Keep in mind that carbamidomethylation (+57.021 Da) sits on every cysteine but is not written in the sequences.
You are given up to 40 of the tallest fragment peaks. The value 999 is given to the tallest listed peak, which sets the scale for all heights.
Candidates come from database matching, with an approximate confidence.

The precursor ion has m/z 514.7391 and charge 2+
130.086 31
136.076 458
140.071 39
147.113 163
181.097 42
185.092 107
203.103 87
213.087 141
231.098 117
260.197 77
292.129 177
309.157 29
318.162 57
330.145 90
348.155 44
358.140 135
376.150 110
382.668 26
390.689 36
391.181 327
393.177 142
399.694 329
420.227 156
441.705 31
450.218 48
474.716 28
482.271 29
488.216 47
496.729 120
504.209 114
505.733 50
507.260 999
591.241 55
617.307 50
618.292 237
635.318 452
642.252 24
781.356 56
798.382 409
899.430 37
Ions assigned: 130.086 is y(1)-NH3; 136.076 is Imm-Y; 147.113 is y(1); 203.103 is a(2); 213.087 is b(2)-H2O; 231.098 is b(2); 260.197 is y(2); 292.129 is internal YQ; 309.157 is y(5)-H2O²⁺; 318.162 is y(5)²⁺; 376.150 is b(3)-H2O; 390.689 is y(6)-H2O²⁺; 391.181 is y(6)-NH3²⁺; 393.177 is internal TYQ; 399.694 is y(6)²⁺; 420.227 is y(3); 441.705 is y(7)-NH3²⁺; 450.218 is y(7)²⁺; 504.209 is b(4)-H2O; 505.733 is precursor-H2O²⁺; 507.260 is y(4); 591.241 is b(5)-H2O; 617.307 is y(5)-H2O; 618.292 is y(5)-NH3; 635.318 is y(5); 781.356 is y(6)-NH3; 798.382 is y(6); 899.430 is y(7)
Suggested sequence: ETYQSCLK, 0.99
Modifications: only the fixed ones
Molecular formula: C43H69N11O16S
Calculated mass: 1027.4644 Da
Precursor mass error: -0.8 ppm
Bonds covered: 7 of 7
Order not fixed by the main ion series: none

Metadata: Spectra were acquired by HCD fragmentation. Source: synthetic peptides.